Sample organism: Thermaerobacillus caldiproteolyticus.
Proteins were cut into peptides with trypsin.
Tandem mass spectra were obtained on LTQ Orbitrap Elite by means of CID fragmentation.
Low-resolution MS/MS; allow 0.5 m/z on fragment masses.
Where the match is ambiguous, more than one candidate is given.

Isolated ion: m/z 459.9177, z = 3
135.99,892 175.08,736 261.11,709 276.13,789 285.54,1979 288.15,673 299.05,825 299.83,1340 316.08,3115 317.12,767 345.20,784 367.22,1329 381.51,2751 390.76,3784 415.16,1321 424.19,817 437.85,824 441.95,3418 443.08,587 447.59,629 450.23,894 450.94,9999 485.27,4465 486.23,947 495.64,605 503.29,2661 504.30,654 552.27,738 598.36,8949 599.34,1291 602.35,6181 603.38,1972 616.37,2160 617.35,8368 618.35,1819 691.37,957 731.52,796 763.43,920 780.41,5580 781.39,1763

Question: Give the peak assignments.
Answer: 276.13 [y2] | 503.29 [y4] | 617.35 [y5] | 780.41 [y6] | 390.76 [y6^2] | 447.59 [y7^2] | 485.27 [b4] | 598.36 [b5] | 299.83 [b5^2] | 381.51 [b6^2] | 552.27 [b9^2] | 616.37 [b10^2 or y10-18^2] | 135.99 [immonium Y] | 504.30 [y4 iso1] | 599.34 [b5 iso1] | 618.35 [y5 iso1] | 781.39 [y6 iso1]

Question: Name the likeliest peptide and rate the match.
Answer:
- KVEQIYNNIEK | very strong, 99%

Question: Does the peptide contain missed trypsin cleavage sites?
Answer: 1, namely after K1.

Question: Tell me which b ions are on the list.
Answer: b4, b5, b6 and b9.

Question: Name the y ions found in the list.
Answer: y2, y4, y5, y6 and y7.